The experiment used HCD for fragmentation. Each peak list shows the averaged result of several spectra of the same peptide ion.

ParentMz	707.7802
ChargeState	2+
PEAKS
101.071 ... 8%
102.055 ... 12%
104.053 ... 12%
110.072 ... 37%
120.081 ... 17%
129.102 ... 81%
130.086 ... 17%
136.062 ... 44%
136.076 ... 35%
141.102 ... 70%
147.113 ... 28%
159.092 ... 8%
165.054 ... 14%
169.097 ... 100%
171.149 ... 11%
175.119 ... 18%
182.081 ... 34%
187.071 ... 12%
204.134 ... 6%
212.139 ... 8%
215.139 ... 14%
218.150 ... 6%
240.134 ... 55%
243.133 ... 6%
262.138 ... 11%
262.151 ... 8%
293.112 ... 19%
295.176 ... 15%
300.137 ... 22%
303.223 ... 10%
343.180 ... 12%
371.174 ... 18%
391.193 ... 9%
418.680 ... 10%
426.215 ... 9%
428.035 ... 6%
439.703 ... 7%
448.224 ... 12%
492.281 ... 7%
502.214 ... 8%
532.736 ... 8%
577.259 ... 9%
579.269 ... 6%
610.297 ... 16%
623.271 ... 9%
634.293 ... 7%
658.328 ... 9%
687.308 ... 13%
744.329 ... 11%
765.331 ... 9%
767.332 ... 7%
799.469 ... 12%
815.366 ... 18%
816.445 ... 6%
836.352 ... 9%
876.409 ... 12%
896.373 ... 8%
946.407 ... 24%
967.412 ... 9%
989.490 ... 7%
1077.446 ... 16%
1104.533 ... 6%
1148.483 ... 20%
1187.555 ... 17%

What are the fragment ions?
y1 = 182.08, b2 = 169.10, b3 = 240.13, b4 = 371.17, b5 = 502.21, b8 = 767.33, y2-H2O = 293.11, y6-H3PO4 = 687.31, y7-H3PO4 = 744.33, y8-H3PO4 = 815.37, y9-H3PO4 = 946.41, y10-H3PO4 = 1077.45, y11-H3PO4 = 1148.48, y12-H3PO4^2 = 623.27, b9-H3PO4 = 836.35, b9-H3PO4^2 = 418.68, a2 = 141.10, a3 = 212.14, a4 = 343.18, internal GE = 187.07, internal PAM = 300.14, E immonium = 102.06, M immonium = 104.05, H immonium = 110.07, Y immonium = 136.08

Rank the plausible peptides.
{"APAMMAGHS(ph)LGEY": "almost certain"}

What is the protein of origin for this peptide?
Malonyl CoA-acyl carrier protein transacylase (fabD, P0AAI9), residues 84 to 96.